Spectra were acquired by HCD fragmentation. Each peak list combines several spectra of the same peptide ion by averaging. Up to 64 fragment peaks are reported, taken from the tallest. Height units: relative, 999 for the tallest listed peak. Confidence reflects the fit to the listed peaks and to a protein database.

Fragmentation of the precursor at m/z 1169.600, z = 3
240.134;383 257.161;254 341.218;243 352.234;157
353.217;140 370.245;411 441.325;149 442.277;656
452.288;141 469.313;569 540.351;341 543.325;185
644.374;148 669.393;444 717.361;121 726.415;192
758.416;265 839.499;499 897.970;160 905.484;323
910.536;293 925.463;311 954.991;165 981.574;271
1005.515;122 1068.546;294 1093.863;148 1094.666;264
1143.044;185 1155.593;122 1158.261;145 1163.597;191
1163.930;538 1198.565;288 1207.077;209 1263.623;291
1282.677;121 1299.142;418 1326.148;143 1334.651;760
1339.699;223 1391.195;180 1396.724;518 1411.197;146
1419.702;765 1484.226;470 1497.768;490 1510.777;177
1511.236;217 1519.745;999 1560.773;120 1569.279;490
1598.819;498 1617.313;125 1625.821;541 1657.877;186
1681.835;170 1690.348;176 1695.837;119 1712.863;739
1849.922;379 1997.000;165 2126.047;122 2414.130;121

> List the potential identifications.
KQLVAEGIAAIQC(cam)GAFHNTTGGLTYFNTTPLGR
Assignment confidence: 0.99

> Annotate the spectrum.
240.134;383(b2-NH3) 257.161;254(b2) 341.218;243(QLV internal) 352.234;157(b3-H2O)
353.217;140(b3-NH3) 370.245;411(b3) 441.325;149(a4) 442.277;656(y4)
452.288;141(b4-NH3) 469.313;569(b4) 540.351;341(b5) 543.325;185(y5)
644.374;148(y6) 669.393;444(b6) 717.361;121(none) 726.415;192(b7)
758.416;265(y7) 839.499;499(b8) 897.970;160(b17 2+) 905.484;323(y8)
910.536;293(b9) 925.463;311(y17 2+) 954.991;165(b18 2+) 981.574;271(b10)
1005.515;122(b19 2+) 1068.546;294(y9) 1093.863;148(none) 1094.666;264(b11)
1143.044;185(y21 2+) 1155.593;122(none) 1158.261;145(none) 1163.597;191(p-H2O 3+)
1163.930;538(p-NH3 3+) 1198.565;288(y22-NH3 2+) 1207.077;209(y22 2+) 1263.623;291(y23 2+)
1282.677;121(y11) 1299.142;418(y24 2+) 1326.148;143(y25-NH3 2+) 1334.651;760(y25 2+)
1339.699;223(y12) 1391.195;180(y26 2+) 1396.724;518(y13) 1411.197;146(y27-NH3 2+)
1419.702;765(y27 2+) 1484.226;470(y28 2+) 1497.768;490(y14) 1510.777;177(none)
1511.236;217(y29-NH3 2+) 1519.745;999(y29 2+) 1560.773;120(y30-NH3 2+) 1569.279;490(y30 2+)
1598.819;498(y15) 1617.313;125(y31-NH3 2+) 1625.821;541(y31 2+) 1657.877;186(b16)
1681.835;170(none) 1690.348;176(none) 1695.837;119(y16-NH3) 1712.863;739(y16)
1849.922;379(y17) 1997.000;165(y18) 2126.047;122(none) 2414.130;121(none)